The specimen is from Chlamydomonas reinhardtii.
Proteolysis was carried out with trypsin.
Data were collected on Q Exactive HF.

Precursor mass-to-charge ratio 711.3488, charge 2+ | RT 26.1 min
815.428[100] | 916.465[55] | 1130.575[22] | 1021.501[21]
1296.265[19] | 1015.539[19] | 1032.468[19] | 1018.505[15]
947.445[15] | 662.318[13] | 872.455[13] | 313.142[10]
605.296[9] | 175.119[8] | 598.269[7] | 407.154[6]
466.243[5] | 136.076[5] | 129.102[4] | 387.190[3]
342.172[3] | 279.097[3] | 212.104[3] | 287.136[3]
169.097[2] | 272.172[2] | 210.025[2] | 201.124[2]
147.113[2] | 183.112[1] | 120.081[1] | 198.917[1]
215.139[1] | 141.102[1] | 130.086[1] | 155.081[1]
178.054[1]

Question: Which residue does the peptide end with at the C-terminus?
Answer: R (arginine).

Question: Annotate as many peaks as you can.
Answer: 175.119: y1, 605.296: y5, 815.428: y7, 916.465: y8, 1015.539: y9, 1130.575: y10, 407.154: b4, 287.136: y2-NH3, 183.112: int(VT-H2O), 201.124: int(VT), 215.139: int(LT), 279.097: int(YD), 136.076: immonium Y

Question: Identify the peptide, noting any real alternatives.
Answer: AGYDVTPLTAEER
Posterior probability: 99%
Alternatives: none found

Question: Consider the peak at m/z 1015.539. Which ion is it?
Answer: mz=1015.539; ion=y9; description=the last 9 residues (VTPLTAEER), charge 1+

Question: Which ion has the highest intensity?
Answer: That peak, m/z 815.428, is y7: the last 7 residues (PLTAEER), charge 1+.

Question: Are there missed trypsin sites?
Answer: Zero missed sites.